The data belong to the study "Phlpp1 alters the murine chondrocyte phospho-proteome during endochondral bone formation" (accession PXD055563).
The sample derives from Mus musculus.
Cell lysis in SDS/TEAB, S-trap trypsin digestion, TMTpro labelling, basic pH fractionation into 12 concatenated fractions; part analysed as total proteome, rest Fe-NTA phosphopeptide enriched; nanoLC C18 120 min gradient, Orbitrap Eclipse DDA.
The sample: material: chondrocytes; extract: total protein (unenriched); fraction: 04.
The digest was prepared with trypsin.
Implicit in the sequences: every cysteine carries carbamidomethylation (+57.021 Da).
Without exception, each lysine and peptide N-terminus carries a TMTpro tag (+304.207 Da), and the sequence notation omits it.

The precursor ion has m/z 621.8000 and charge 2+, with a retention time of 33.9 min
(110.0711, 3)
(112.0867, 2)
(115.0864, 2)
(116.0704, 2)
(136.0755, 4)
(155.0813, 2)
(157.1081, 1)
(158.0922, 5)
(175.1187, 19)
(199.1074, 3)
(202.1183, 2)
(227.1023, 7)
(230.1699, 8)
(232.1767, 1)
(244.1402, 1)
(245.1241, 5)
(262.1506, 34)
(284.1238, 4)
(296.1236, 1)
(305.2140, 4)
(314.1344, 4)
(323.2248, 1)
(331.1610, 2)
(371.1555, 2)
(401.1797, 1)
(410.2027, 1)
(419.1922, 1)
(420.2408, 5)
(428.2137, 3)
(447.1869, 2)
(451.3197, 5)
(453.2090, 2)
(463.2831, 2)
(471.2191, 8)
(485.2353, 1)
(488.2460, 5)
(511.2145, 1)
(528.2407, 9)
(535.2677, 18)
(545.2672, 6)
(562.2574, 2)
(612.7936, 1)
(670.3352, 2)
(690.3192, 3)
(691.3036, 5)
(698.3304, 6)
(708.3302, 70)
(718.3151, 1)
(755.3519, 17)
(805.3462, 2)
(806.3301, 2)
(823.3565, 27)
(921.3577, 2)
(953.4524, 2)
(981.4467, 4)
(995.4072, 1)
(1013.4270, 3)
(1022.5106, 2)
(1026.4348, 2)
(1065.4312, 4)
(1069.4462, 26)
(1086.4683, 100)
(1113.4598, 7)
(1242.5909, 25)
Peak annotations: 112.0867 immonium R-NH3, 136.0755 immonium Y, 155.0813 internal GP, 157.1081 y1-H2O, 158.0922 y1-NH3, 175.1187 y1, 199.1074 internal PE-CO, 227.1023 internal PE, 244.1402 y2-H2O, 245.1241 y2-NH3, 262.1506 y2, 284.1238 internal GPE, 296.1236 internal PES-H2O, 305.2140 cleaved tag, 314.1344 internal PES, 371.1555 internal GPES, 420.2408 b1, 447.1869 internal YGPE, 471.2191 y4-NH3, 488.2460 y4, 528.2407 y5-NH3, 535.2677 b2, 545.2672 y5, 612.7936 precursor-H2O²⁺, 670.3352 a3, 690.3192 y6-H2O, 691.3036 y6-NH3, 698.3304 b3, 708.3302 y6, 755.3519 b4, 805.3462 y7-H2O, 806.3301 y7-NH3, 823.3565 y7, 953.4524 a6, 981.4467 b6, 1242.5909 precursor
Ranking:
  DDYGPESR	high
Modified residues: only the fixed ones
Chemical formula: C46[13C]7H80N12[15N]2O20
Matched intensity: 63%
Cleavages seen: 6 of 7
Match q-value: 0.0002
Protein match: DNA-directed RNA polymerase II subunit RPB1 (Polr2a, P08775)
Organism: Mus musculus